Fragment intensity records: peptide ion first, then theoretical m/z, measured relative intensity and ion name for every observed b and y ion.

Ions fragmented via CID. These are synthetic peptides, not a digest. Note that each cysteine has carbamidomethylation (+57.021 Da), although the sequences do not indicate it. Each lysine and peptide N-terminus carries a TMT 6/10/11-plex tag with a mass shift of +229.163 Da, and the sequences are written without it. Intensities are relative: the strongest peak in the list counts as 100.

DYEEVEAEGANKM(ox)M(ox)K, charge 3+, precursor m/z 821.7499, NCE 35
345.197;42 [b1]
376.276;19 [y1]
508.260;13 [b2]
514.306;10 [y4++]
523.311;10 [y2]
571.327;84 [y5++]
606.846;26 [y6++]
635.357;84 [y7++]
637.303;48 [b3]
670.347;13 [y3]
699.878;10 [y8++]
735.396;48 [y9++]
766.346;90 [b4]
849.452;39 [y11++]
865.414;39 [b5]
897.452;81 [b12++]
913.973;16 [y12++]
970.969;29 [b13++]
978.495;10 [y13++]
994.457;81 [b6]
1027.604;3 [y4]
1044.487;19 [b14++]
1060.026;52 [y14++]
1065.494;32 [b7]
1141.647;10 [y5]
1194.536;100 [b8]
1251.558;13 [b9]
1269.706;3 [y7]
1322.595;13 [b10]
1436.638;10 [b11]

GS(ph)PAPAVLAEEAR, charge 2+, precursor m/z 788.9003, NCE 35
246.156;2 [y2]
287.192;5 [b1]
375.199;3 [y3]
454.190;15 [b2]
562.309;1 [y11++]
575.278;2 [y5]
622.280;9 [b4]
688.362;2 [y6]
719.333;1 [b5]
889.438;3 [b7]
955.521;16 [y9]
1002.522;3 [b8]
1073.559;1 [b9]
1123.611;100 [y11]
1202.602;3 [b10]
1331.645;3 [b11]
1402.682;2 [b12]

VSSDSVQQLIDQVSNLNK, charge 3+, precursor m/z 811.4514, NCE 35
329.239;7 [b1]
376.276;100 [y1]
490.319;100 [y2]
573.819;14 [y8++]
603.403;36 [y3]
618.330;21 [b4]
630.361;14 [y9++]
705.362;29 [b5]
717.446;36 [y4]
750.933;14 [y11++]
804.430;64 [b6]
864.496;14 [y13++]
903.546;21 [y6]
908.012;7 [y14++]
932.489;29 [b7]
965.526;7 [y15++]
1009.042;7 [y16++]
1031.605;21 [y7]
1060.547;21 [b8]
1146.632;14 [y8]
1173.631;21 [b9]
1286.715;29 [b10]

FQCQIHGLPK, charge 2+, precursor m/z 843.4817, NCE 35
376.276;14 [y1]
377.239;5 [b1]
473.328;100 [y2]
505.297;8 [b2]
522.268;3 [b6++]
550.779;4 [b7++]
586.413;8 [y3]
607.321;3 [b8++]
643.434;32 [y4]
655.847;2 [b9++]
665.328;7 [b3]
780.493;46 [y5]
793.386;26 [b4]
893.577;8 [y6]
906.471;38 [b5]
1021.636;2 [y7]
1043.529;30 [b6]
1100.551;29 [b7]
1181.666;6 [y8]
1213.635;67 [b8]
1309.725;5 [y9]
1310.688;5 [b9]

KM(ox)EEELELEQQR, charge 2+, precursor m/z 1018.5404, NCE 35
431.236;58 [y3]
560.279;16 [y4]
587.428;48 [b1]
617.841;4 [b6++]
673.363;100 [y5]
682.363;4 [b7++]
734.464;5 [b2]
738.905;6 [b8++]
802.405;20 [y6]
803.426;19 [b9++]
863.506;25 [b3]
867.455;14 [b10++]
915.489;90 [y7]
931.484;35 [b11++]
992.549;26 [b4]
1044.532;58 [y8]
1121.591;28 [b5]
1173.575;60 [y9]
1234.675;10 [b6]
1302.617;21 [y10]
1363.718;47 [b7]
1449.653;15 [y11]
1476.802;9 [b8]
1605.845;35 [b9]
1733.903;5 [b10]
1861.962;14 [b11]

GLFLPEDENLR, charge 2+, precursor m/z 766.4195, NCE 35
287.192;13 [b1]
288.203;6 [y2]
323.661;2 [y5++]
388.183;5 [y6++]
400.276;21 [b2]
402.246;17 [y3]
493.251;3 [y8++]
531.289;81 [y4]
547.344;59 [b3]
623.327;5 [y10++]
646.315;28 [y5]
660.428;100 [b4]
757.481;67 [b5]
775.358;4 [y6]
872.411;87 [y7]
886.524;33 [b6]
985.495;41 [y8]
1001.551;94 [b7]
1130.593;16 [b8]
1132.563;41 [y9]
1244.636;11 [b9]
1245.647;15 [y10]
1357.720;17 [b10]

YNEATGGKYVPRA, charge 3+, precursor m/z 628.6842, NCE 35
343.209;2 [y3]
393.234;2 [b1]
442.277;1 [y4]
507.276;3 [b2]
510.314;1 [y7++]
538.824;5 [y8++]
589.348;7 [y9++]
605.341;100 [y5]
636.319;6 [b3]
640.356;5 [b8++]
689.388;2 [y11++]
707.356;5 [b4]
721.888;17 [b9++]
746.409;11 [y12++]
771.422;26 [b10++]
808.404;1 [b5]
819.948;2 [b11++]
865.425;43 [b6]

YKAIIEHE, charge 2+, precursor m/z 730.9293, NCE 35
285.119;14 [y2]
356.187;1 [y6++]
393.234;2 [b1]
414.162;5 [y3]
467.810;19 [b4++]
524.352;23 [b5++]
527.246;8 [y4]
534.816;1 [y7++]
588.873;80 [b6++]
640.330;2 [y5]
657.403;100 [b7++]
711.367;5 [y6]
750.491;4 [b2]
821.529;10 [b3]
934.613;23 [b4]
1047.697;27 [b5]
1068.625;3 [y7]
1176.739;45 [b6]

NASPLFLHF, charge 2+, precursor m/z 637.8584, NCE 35
303.145;24 [y2]
344.213;1 [b1]
415.250;2 [b2]
416.229;6 [y3]
502.282;7 [b3]
555.319;67 [b8++]
563.298;6 [y4]
712.419;18 [b5]
773.434;3 [y6]
859.488;39 [b6]
860.466;9 [y7]
972.572;100 [b7]

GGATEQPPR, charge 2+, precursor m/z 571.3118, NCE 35
175.119;7 [y1]
249.145;2 [y4++]
272.172;4 [y2]
287.192;4 [b1]
344.213;6 [b2]
369.224;25 [y3]
399.709;1 [y7++]
415.250;11 [b3]
428.220;1 [y8++]
497.283;91 [y4]
516.298;17 [b4]
626.326;4 [y5]
645.341;100 [b5]
727.373;8 [y6]
773.399;96 [b6]
798.410;4 [y7]
855.432;8 [y8]
870.452;4 [b7]
967.505;7 [b8]

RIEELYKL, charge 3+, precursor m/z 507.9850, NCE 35
193.639;10 [b1++]
245.184;2 [y2++]
250.181;5 [b2++]
314.703;67 [b3++]
326.715;2 [y3++]
379.224;86 [b4++]
386.271;24 [b1]
435.766;55 [b5++]
489.360;100 [y2]
499.355;24 [b2]
517.298;21 [b6++]
628.398;14 [b3]
652.423;86 [y3]
695.927;12 [b7++]
757.441;10 [b4]
765.507;45 [y4]
870.525;12 [b5]
894.550;17 [y5]
1033.588;10 [b6]
1136.676;2 [y7]

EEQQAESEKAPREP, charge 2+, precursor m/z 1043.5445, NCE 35
488.255;4 [b2]
498.267;26 [y4]
569.304;2 [y5]
616.314;19 [b3]
744.373;4 [b4]
794.915;41 [b10++]
799.920;22 [y12++]
815.410;28 [b5]
843.441;9 [b11++]
864.442;19 [y13++]
921.492;36 [b12++]
926.562;54 [y6]
944.452;46 [b6]
986.013;100 [b13++]
1055.605;4 [y7]
1142.637;65 [y8]
1160.527;51 [b8]
1271.679;4 [y9]
1342.716;12 [y10]
1517.785;16 [b9]
1588.822;20 [b10]
1598.834;4 [y12]
1685.875;2 [b11]
1727.876;4 [y13]